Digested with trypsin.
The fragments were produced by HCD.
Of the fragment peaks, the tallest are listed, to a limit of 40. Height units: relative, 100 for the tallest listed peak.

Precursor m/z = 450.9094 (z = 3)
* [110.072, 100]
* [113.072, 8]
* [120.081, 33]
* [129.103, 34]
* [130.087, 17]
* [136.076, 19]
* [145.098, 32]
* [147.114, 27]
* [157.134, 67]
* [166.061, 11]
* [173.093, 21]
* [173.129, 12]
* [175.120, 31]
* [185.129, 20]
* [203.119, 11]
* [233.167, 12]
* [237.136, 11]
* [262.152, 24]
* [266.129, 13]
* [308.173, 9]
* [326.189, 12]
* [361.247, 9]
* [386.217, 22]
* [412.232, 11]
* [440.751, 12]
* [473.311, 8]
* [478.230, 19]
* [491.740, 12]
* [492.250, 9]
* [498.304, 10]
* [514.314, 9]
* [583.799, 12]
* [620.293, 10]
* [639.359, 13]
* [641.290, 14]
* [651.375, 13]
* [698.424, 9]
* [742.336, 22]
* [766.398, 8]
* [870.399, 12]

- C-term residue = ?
  Arginine [R].

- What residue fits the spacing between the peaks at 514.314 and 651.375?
  The match is histidine (H): gap 137.061, residue mass 137.059.

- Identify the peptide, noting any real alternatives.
  AIALSEDHKPNR (prob. 0.99)

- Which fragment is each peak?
  imm H (110.072) | a2 (157.134) | y1 (175.120) | b2 (185.129) | y5 2+ (326.189) | y3 (386.217) | y8 2+ (491.740) | y4 (514.314) | y10 2+ (583.799) | y5 (651.375) | y6 (766.398)

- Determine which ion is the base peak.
  Identity of m/z 110.072: imm H - the immonium ion of histidine.